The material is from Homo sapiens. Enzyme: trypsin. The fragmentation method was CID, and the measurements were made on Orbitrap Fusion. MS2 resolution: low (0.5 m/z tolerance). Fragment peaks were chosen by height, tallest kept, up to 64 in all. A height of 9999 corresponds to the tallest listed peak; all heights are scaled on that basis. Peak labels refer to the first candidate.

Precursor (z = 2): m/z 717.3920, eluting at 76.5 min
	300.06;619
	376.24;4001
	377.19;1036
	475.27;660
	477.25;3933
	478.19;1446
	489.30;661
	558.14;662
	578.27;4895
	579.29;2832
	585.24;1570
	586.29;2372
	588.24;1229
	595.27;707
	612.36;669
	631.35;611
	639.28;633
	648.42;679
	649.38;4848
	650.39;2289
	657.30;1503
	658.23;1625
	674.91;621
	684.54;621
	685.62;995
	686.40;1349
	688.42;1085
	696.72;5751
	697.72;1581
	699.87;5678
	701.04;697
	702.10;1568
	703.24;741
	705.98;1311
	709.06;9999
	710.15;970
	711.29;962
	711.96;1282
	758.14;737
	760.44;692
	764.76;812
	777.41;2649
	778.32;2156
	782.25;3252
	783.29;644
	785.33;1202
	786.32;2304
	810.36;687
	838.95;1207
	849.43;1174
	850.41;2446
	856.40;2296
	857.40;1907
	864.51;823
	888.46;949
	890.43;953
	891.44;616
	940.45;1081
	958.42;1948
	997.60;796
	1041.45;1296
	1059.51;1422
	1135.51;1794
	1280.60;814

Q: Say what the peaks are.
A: b2 = 300.06, y1 = 376.24, y1 M+1 = 377.19, y2 = 477.25, y2 M+1 = 478.19, y3 = 578.27, y4-H2O = 631.35, b5-H2O = 639.28, y4 = 649.38, y4 M+1 = 650.39, b5 = 657.30, y5-NH3 = 760.44, y5 = 777.41, b6 = 785.33, b7 = 856.40, y6 = 890.43, y6 M+1 = 891.44, b8-NH3 = 940.45, b9-NH3 = 1041.45

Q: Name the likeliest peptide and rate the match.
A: LWDELQATTK[TMT6plex] (prob. 0.99)

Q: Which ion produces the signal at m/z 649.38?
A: m/z 649.38 is labelled y4, which refers to the last 4 residues (ATTK), charge 1+.

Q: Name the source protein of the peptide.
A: Spectrin beta chain, erythrocytic (SPTB, P11277), residues 1360 to 1369.